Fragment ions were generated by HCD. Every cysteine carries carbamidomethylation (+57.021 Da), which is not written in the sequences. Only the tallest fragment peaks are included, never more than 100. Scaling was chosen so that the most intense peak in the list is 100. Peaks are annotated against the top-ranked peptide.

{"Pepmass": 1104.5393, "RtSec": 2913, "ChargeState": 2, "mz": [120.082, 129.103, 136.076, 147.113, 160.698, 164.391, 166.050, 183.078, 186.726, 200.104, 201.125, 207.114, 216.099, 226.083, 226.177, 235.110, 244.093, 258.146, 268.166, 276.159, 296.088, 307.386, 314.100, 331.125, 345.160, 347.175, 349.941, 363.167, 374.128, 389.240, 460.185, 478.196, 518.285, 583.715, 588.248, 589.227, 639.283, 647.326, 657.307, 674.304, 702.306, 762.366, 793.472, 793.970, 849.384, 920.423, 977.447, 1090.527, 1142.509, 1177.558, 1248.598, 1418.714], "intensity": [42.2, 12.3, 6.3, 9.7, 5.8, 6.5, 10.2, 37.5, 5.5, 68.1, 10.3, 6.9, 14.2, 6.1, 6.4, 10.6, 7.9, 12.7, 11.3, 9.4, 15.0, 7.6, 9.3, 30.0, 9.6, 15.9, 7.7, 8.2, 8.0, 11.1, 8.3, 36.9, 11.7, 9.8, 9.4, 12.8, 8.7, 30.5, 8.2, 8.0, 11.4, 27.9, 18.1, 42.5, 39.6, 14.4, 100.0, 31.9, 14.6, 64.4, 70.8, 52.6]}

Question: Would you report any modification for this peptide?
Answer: No, none.

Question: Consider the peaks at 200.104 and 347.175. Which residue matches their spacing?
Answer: A difference of 147.071 is observed; it matches phenylalanine (F), residue mass 147.068.

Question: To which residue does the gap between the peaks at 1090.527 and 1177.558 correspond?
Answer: It works out to 87.031, which fits serine (S) (residue mass 87.032).

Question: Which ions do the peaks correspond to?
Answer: 147.11 is y1; 276.16 is y2; 389.24 is y3; 518.29 is y4; 647.33 is y5; 762.37 is y6; 849.38 is y7; 920.42 is y8; 977.45 is y9; 1090.53 is y10; 1177.56 is y11; 1248.60 is y12; 1418.71 is y14; 200.10 is b2; 347.18 is b3; 129.10 is y1-H2O; 258.15 is y2-H2O; 183.08 is b2-NH3; 201.13 is SL internal; 207.11 is FS-CO internal; 216.10 is SQ internal; 235.11 is FS internal; 244.09 is QD internal; 331.13 is SQD internal; 363.17 is QFS internal; 478.20 is FSQD internal; 120.08 is imm F

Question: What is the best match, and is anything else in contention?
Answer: AQFSQDIGLASLGASDEEIEK
Confidence: 99%

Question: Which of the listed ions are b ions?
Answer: b2 and b3.

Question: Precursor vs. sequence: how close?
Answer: By calculation the m/z is 1104.5370, which means an error of +2.1 ppm.

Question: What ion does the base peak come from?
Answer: The signal at m/z 977.447 is annotated y9: the last 9 residues (GASDEEIEK), charge 1+.

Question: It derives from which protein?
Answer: Tyrosine 3-monooxygenase (TH, P07101), residues 376 to 396.